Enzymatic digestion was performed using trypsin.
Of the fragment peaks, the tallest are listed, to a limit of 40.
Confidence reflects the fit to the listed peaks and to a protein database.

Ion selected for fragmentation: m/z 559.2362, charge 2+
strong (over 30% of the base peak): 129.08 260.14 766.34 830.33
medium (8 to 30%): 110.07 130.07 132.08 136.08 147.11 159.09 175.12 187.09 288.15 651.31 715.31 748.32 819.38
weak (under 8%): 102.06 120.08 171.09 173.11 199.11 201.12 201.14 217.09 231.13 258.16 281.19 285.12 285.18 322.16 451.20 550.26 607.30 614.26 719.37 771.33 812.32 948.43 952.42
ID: TWDTYEM(+15.99)R
Chance of being right: 99%
PTMs: oxidation on M7
Chemical formula: C48H68N12O17S
Theoretical neutral mass: 1116.4546 Da
Matched intensity: 56%
Cleavages seen: 6 of 7
Assigned peaks:
- imm. E, 102.06
- imm. Y, 136.08
- imm. W, 159.09
- y1, 175.12
- y2-CH4SO, 258.16
- a2, 260.14
- y2, 322.16
- y3, 451.20
- y4-CH4SO, 550.26
- y4, 614.26
- y5-CH4SO, 651.31
- y5, 715.31
- y6-CH4SO, 766.34
- y6-H2O, 812.32
- y6, 830.33
- y7-CH4SO, 952.42